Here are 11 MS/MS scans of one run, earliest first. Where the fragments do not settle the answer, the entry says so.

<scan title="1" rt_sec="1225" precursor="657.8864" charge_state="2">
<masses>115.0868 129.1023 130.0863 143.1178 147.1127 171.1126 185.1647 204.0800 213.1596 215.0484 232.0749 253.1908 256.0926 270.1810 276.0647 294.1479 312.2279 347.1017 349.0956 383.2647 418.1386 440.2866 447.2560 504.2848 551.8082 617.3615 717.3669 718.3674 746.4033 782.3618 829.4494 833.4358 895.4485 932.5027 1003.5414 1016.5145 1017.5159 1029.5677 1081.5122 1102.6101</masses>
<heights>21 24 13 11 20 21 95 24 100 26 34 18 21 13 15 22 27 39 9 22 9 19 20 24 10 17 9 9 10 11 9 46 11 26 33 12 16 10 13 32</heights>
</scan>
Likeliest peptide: VIVAVSEGIK[Carbamidomethyl]DK, 65%; or VIVAVSEGIKD[Carbamidomethyl]K, 10%
The doubt is over which residue is modified.
Peak identities, assuming the first: y_1-H2O = 129.1023, y_1-NH3 = 130.0863, VA-CO internal = 143.1178, y_1 = 147.1127, VA internal = 171.1126, a_2 = 185.1647, b_2 = 213.1596, VAV internal = 270.1810, b_3 = 312.2279, b_4 = 383.2647, y_3 = 447.2560, y_10²⁺ = 551.8082, y_5 = 617.3615, y_6 = 746.4033, y_7 = 833.4358, y_8 = 932.5027, y_9 = 1003.5414, y_10 = 1102.6101

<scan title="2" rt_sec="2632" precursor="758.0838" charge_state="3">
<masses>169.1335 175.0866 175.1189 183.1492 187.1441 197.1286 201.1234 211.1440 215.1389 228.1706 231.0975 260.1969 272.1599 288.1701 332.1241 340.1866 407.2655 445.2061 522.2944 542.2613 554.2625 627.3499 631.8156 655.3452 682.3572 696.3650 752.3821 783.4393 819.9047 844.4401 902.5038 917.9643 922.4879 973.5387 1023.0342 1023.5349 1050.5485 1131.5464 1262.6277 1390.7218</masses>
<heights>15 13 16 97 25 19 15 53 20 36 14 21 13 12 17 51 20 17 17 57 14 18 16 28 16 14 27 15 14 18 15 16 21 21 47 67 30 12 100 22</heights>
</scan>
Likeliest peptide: KVPLEW[Oxidation]IKPDGAGLTEDFIK, 70%
Peak identities: VP-CO internal = 169.1335, LT-CO internal = 187.1441, VP internal = 197.1286, b_2-NH3 = 211.1440, LT internal = 215.1389, b_2 = 228.1706, TE internal = 231.0975, y_2 = 260.1969, GLT internal = 272.1599, EW[Oxidation] internal = 332.1241, PLE internal = 340.1866, y_3 = 407.2655, LEW[Oxidation] internal = 445.2061, y_4 = 522.2944, PLEW[Oxidation] internal = 542.2613, y_12²⁺ = 631.8156, PLEW[Oxidation]I internal = 655.3452, y_18³⁺ = 682.3572, y_6 = 752.3821, PLEW[Oxidation]IK internal = 783.4393, y_15-H2O²⁺ = 844.4401, y_16²⁺ = 917.9643, y_8 = 922.4879, y_18²⁺ = 1023.0342, y_18²⁺ 13C = 1023.5349, y_10 = 1050.5485, y_12 = 1262.6277, y_13 = 1390.7218

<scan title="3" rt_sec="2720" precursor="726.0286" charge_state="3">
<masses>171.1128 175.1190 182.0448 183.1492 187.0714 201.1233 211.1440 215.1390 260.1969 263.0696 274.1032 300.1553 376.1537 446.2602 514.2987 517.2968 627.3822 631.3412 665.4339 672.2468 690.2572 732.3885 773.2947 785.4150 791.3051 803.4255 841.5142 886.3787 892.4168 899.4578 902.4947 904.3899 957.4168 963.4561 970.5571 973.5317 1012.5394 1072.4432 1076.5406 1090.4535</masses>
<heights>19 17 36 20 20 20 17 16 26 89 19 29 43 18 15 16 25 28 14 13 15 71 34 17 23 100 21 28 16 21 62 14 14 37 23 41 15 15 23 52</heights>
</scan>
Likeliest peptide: SGETEDATIADIAVATNAGQ[Deamidated]IK, 95%
Molecular formula: C90H150N24O38
Protein match: Enolase (eno, A3DBQ5)
Taxon: Acetivibrio thermocellus
Order not shown by the fragments: S1-E3, T4-A7, A10-D11, G19-Q20, I21-K22
Peak identities: AV internal = 171.1128, GE internal = 187.0714, TI internal = 215.1390, y_2 = 260.1969, b_3 = 274.1032, IAD internal = 300.1553, y_4 = 446.2602, y_5 = 517.2968, y_6 = 631.3412, b_7-H2O = 672.2468, b_7 = 690.2572, y_7 = 732.3885, b_8-H2O = 773.2947, y_8-H2O = 785.4150, b_8 = 791.3051, y_8 = 803.4255, b_9-H2O = 886.3787, y_9 = 902.4947, b_9 = 904.3899, b_10-H2O = 957.4168, y_10 = 973.5317, b_11-H2O = 1072.4432, b_11 = 1090.4535

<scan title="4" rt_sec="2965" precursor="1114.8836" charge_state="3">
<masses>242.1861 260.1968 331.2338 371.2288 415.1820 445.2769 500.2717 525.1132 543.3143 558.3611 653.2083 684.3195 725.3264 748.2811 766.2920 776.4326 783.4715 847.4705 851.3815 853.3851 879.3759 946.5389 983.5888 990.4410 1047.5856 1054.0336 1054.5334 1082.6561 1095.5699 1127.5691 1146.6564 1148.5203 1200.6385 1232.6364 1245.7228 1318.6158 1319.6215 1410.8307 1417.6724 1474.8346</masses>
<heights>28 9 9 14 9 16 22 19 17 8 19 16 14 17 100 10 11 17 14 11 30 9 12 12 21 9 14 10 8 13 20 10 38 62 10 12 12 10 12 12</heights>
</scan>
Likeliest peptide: LKEEC[Trioxidation]DIPIFHDDQHGTAVVTVAAM[Oxidation]INALK, 85%
Molecular formula: C144H232N38O49S2
Protein match: Malic protein NAD-binding protein (Cthe_0344, A3DCA3)
Taxon: Acetivibrio thermocellus
Order not shown by the fragments: L1-K2, C5-D6, P8-I9, H11-H15, G16-A18, L29-K30
Peak identities: b_2 = 242.1861, y_2 = 260.1968, y_3 = 331.2338, b_3 = 371.2288, y_4 = 445.2769, b_4 = 500.2717, EEC[Trioxidation]D internal = 525.1132, y_5 = 558.3611, PIFHDD internal = 725.3264, b_6-H2O = 748.2811, b_6 = 766.2920, y_7 = 776.4326, y_8-CH4SO = 783.4715, y_8 = 847.4705, a_7 = 851.3815, b_7 = 879.3759, y_9 = 946.5389, y_10-CH4SO = 983.5888, y_10 = 1047.5856, y_20²⁺ = 1054.0336, y_20²⁺ 13C = 1054.5334, y_11-CH4SO = 1082.6561, y_21-CH4SO²⁺ = 1095.5699, y_21²⁺ = 1127.5691, y_11 = 1146.6564, b_20²⁺ = 1148.5203, y_23-CH4SO²⁺ = 1200.6385, y_23²⁺ = 1232.6364, y_12 = 1245.7228, b_24²⁺ = 1319.6215, y_15-CH4SO = 1410.8307, y_15 = 1474.8346

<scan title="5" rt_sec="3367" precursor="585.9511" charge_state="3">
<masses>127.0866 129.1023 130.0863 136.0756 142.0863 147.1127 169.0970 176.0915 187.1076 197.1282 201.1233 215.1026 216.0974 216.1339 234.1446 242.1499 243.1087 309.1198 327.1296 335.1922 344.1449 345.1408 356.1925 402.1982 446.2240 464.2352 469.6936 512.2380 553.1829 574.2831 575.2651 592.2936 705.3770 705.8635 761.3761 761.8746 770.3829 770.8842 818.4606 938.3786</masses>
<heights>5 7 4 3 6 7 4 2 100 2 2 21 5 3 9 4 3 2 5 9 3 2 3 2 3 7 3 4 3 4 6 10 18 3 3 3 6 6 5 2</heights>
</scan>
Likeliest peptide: DVESQINQILQETSK with an aluminium ion in place of three protons (+23.958 Da); the site is not settled, 90%
Protein match: Extracellular solute-binding protein family 1 (Cthe_1020, A3DE73)
Taxon: Acetivibrio thermocellus
Peak identities: y_1-H2O = 129.1023, y_1-NH3 = 130.0863, y_1 = 147.1127, a_2 = 187.1076, b_2 = 215.1026, SQ internal = 216.0974, y_2-H2O = 216.1339, y_2 = 234.1446, QI internal = 242.1499, NQ internal = 243.1087, y_3 = 335.1922, QIN internal = 356.1925, y_4-H2O = 446.2240, y_4 = 464.2352, y_5-H2O = 574.2831, y_5-NH3 = 575.2651, y_5 = 592.2936, y_6 = 705.3770, y_7 = 818.4606, b_8 = 938.3786

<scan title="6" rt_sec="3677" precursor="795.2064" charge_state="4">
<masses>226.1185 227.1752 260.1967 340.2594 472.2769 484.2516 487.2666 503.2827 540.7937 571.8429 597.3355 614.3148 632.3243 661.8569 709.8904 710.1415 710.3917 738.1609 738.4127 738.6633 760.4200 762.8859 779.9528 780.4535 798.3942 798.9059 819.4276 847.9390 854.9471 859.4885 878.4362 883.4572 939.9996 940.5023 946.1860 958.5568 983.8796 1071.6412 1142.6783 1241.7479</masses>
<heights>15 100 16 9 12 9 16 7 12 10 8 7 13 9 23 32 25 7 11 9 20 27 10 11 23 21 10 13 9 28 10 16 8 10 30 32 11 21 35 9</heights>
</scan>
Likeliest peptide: LILPQQQTIRDILESDAVAIVVKENELK selected as M+2, 80%
Peak identities: PQ internal = 226.1185, b_2 = 227.1752, y_2 = 260.1967, b_3 = 340.2594, y_4 = 503.2827, y_10²⁺ = 571.8429, y_5-H2O = 614.3148, y_5 = 632.3243, y_25⁴⁺ = 709.8904, y_25⁴⁺ 13C = 710.1415, y_25⁴⁺ 13C2 = 710.3917, y_26⁴⁺ = 738.1609, y_26⁴⁺ 13C = 738.4127, y_26⁴⁺ 13C2 = 738.6633, y_6 = 760.4200, y_7 = 859.4885, y_25³⁺ = 946.1860, y_8 = 958.5568, y_26³⁺ = 983.8796, y_9 = 1071.6412, y_10 = 1142.6783, y_11 = 1241.7479

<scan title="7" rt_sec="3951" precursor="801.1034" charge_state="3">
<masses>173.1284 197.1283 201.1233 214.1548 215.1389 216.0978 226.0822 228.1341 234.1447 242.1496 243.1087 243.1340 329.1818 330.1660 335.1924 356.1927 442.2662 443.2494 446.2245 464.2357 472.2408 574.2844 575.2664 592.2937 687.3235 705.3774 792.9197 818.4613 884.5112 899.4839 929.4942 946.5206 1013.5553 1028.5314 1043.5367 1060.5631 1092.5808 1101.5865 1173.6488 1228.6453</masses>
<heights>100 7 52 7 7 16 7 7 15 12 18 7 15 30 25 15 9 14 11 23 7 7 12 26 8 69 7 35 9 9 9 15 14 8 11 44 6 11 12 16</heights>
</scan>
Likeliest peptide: TVQ[Deamidated]IVKDVESQINQILQETSK, 95%
Molecular formula: C103H177N27O38
Protein match: Extracellular solute-binding protein family 1 (Cthe_1020, A3DE73)
Taxon: Acetivibrio thermocellus
Order not shown by the fragments: T1-V2, V5-V8, S10-Q11, S20-K21
Peak identities: a_2 = 173.1284, b_2 = 201.1233, QI-CO internal = 214.1548, Q[Deamidated]I-CO internal = 215.1389, SQ internal = 216.0978, IN internal = 228.1341, y_2 = 234.1447, QI internal = 242.1496, NQ internal = 243.1087, Q[Deamidated]I internal = 243.1340, SQI internal = 329.1818, b_3 = 330.1660, y_3 = 335.1924, QIN internal = 356.1927, VKDV internal = 442.2662, b_4 = 443.2494, y_4-H2O = 446.2245, y_4 = 464.2357, KDVE internal = 472.2408, y_5-H2O = 574.2844, y_5-NH3 = 575.2664, y_5 = 592.2937, y_6 = 705.3774, y_7 = 818.4613, b_8 = 884.5112, y_8-NH3 = 929.4942, y_8 = 946.5206, b_9 = 1013.5553, y_9-NH3 = 1043.5367, y_9 = 1060.5631, y_19-NH3²⁺ = 1092.5808, y_10 = 1173.6488, b_11 = 1228.6453

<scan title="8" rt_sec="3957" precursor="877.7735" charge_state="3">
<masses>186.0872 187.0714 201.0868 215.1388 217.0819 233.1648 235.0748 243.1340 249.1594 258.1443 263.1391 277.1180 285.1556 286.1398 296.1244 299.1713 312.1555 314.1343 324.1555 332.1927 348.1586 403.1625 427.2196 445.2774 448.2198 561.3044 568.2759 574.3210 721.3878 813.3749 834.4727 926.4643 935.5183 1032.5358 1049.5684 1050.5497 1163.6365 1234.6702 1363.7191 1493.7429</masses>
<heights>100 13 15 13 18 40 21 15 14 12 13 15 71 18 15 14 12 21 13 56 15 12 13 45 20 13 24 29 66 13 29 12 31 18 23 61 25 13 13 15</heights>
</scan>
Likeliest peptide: GQVYIAEGYASEEAIN[Deamidated]TLFELGQK, 98%
Molecular formula: C118H179N27O41
Protein match: 5,10-methenyltetrahydromethanopterin hydrogenase (hmd, Q50758)
Taxon: Methanothermobacter thermautotrophicus
Order not shown by the fragments: G1-Q2, A6-E12, G22-K24
Peak identities: b_2 = 186.0872, EG internal = 187.0714, AE internal = 201.0868, TL internal = 215.1388, SE internal = 217.0819, EL internal = 243.1340, y_2-NH3 = 258.1443, VY internal = 263.1391, FE internal = 277.1180, b_3 = 285.1556, LGQ internal = 299.1713, y_3 = 332.1927, y_4 = 445.2774, b_4 = 448.2198, b_5 = 561.3044, y_5 = 574.3210, y_6 = 721.3878, y_7 = 834.4727, y_8 = 935.5183, y_9-H2O = 1032.5358, y_9 = 1050.5497, y_10 = 1163.6365, y_11 = 1234.6702, y_12 = 1363.7191

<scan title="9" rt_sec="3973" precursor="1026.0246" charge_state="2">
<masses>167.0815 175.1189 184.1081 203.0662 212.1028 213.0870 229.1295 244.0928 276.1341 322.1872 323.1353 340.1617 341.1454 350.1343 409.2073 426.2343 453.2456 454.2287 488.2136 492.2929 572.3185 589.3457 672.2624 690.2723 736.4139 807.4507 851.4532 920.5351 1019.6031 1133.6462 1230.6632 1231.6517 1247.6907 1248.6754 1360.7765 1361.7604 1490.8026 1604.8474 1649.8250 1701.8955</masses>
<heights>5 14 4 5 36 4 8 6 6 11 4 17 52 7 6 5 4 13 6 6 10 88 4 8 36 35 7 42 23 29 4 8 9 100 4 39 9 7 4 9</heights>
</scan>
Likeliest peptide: SDFPNQ[Deamidated]IN[Deamidated]NVLAFPGIFR, 80%; or SDFPN[Deamidated]QIN[Deamidated]NVLAFPGIFR, 5%
The doubt is over which residue is modified.
Peak identities, assuming the first: y_1 = 175.1189, PN-CO internal = 184.1081, b_2 = 203.0662, PN internal = 212.1028, NQ[Deamidated] internal = 244.0928, y_2 = 322.1872, PNQ[Deamidated] internal = 341.1454, b_3 = 350.1343, PNQ[Deamidated]I internal = 454.2287, FPNQ[Deamidated] internal = 488.2136, y_4 = 492.2929, y_5-NH3 = 572.3185, y_5 = 589.3457, b_6-H2O = 672.2624, b_6 = 690.2723, y_6 = 736.4139, y_7 = 807.4507, y_15²⁺ = 851.4532, y_8 = 920.5351, y_9 = 1019.6031, y_10 = 1133.6462, y_11-NH3 = 1231.6517, y_11 = 1248.6754, y_12 = 1361.7604, y_13 = 1490.8026, y_14 = 1604.8474, y_15 = 1701.8955

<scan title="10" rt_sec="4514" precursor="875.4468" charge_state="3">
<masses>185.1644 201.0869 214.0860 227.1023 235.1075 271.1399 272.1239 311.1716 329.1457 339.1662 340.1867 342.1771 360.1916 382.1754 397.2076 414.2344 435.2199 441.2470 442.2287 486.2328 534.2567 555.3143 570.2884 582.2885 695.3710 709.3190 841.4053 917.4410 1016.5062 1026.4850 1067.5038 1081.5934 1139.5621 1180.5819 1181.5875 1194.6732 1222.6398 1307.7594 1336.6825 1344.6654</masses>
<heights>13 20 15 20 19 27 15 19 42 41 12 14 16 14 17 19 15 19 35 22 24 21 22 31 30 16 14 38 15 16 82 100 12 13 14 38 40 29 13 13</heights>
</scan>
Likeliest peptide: NGVAVEVNNEIFGVLPEAAEEFFK selected as M+2, 90%
Molecular formula: C120H180N28O38
Protein match: (2Fe-2S) ferredoxin domain-containing protein (Cthe_0431, A3DCJ0)
Taxon: Acetivibrio thermocellus
Order not shown by the fragments: N1-V3, V7-E10, G13-V14, P16-E17, A18-K24
Peak identities: b_3 = 271.1399, EAA internal = 272.1239, LPE internal = 340.1867, b_4 = 342.1771, b_5 = 441.2470, VEVN internal = 442.2287, y_9²⁺ = 534.2567, b_6 = 570.2884, y_10-NH3²⁺ = 582.2885, y_7 = 841.4053, b_10 = 1026.4850, y_9 = 1067.5038, b_11 = 1139.5621, y_10 = 1180.5819, y_10 13C = 1181.5875, y_12 = 1336.6825

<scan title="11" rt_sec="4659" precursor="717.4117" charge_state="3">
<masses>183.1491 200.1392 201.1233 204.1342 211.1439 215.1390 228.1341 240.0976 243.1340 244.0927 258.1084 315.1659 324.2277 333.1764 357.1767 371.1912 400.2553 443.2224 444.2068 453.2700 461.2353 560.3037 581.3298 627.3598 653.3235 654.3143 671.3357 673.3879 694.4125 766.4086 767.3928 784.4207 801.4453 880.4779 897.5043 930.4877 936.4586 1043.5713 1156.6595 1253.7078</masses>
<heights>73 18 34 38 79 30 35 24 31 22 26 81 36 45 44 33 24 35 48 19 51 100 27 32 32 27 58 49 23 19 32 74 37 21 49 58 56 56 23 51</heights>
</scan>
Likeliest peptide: ISNIQDILPLLEQIVQQ[Deamidated]GK, 98%
Molecular formula: C96H164N24O31
Protein match: Chaperonin GroEL (groEL, P48212)
Taxon: Acetivibrio thermocellus
Order not shown by the fragments: I1-S2, I4-D6, G18-K19
Peak identities: LP-CO internal = 183.1491, NI-CO internal = 200.1392, b_2 = 201.1233, y_2 = 204.1342, LP internal = 211.1439, LE-CO internal = 215.1390, NI internal = 228.1341, EQ-H2O internal = 240.0976, LE internal = 243.1340, QD internal = 244.0927, EQ internal = 258.1084, b_3 = 315.1659, ILP internal = 324.2277, y_3 = 333.1764, IQD internal = 357.1767, LEQ internal = 371.1912, y_4-H2O = 443.2224, y_4-NH3 = 444.2068, PLLE internal = 453.2700, y_4 = 461.2353, y_5 = 560.3037, PLLEQ internal = 581.3298, y_11²⁺ = 627.3598, b_6-H2O = 653.3235, b_6-NH3 = 654.3143, b_6 = 671.3357, y_6 = 673.3879, PLLEQI internal = 694.4125, b_7-H2O = 766.4086, b_7-NH3 = 767.3928, b_7 = 784.4207, y_7 = 801.4453, b_8-NH3 = 880.4779, b_8 = 897.5043, y_8 = 930.4877, y_9 = 1043.5713, y_10 = 1156.6595, y_11 = 1253.7078

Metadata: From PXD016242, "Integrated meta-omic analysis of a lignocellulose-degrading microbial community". The protease here was trypsin. Mass spectrometer: Q Exactive. Fragmentation method: HCD.